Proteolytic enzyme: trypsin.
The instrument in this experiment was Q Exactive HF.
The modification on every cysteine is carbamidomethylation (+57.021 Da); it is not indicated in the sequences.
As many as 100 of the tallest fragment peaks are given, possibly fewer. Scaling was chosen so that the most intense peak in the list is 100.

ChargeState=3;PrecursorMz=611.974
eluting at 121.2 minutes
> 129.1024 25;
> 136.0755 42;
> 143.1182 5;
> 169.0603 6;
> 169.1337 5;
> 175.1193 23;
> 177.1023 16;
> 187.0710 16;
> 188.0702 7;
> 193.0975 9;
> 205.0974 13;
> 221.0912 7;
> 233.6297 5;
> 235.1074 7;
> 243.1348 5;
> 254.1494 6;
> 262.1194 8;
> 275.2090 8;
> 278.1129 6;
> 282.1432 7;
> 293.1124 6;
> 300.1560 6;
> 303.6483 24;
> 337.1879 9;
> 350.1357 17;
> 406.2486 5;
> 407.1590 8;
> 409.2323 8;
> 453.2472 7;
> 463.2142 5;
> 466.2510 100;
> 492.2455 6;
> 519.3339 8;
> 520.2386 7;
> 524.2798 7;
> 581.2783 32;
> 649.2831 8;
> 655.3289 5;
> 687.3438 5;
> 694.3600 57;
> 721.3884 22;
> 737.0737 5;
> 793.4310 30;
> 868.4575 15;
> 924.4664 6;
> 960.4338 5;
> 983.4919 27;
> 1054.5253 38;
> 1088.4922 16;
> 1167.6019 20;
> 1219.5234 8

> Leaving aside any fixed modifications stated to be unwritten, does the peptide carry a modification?
No, nothing to report.

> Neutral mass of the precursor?
With 1.00728 as the proton mass, (m/z − 1.00728) × 3 = 1832.900 Da.

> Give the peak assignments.
ion	m/z
y_2 +KK	275.2090
y_3 +M	406.2486
y_4 +L	519.3339
y_6 +SD	721.3884
y_7 +F	868.4575
y_8 +D	983.4919
y_8^2	492.2455
y_9 +A	1054.5253
y_10 +L	1167.6019
b_2 +FG	205.0974
b_3 +G	262.1194
y_1-H2O	129.1024
a_2	177.1023
internal GGY	278.1129
internal GYE	350.1357
internal GGYE	407.1590
immonium Y	136.0755

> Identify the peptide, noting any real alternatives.
FGGYELLADFSDLMKK
Confidence in the match: secure, 99%
Next best: -
Likely interfering peptide: EGLMTTIHAYTGDQMVLDGPHR [z=4] - y_1 175.1193, b_2 187.0710, b_3 300.1560, y_3 409.2323, y_4 466.2510, y_5 581.2783, y_6 694.3600, y_7 793.4310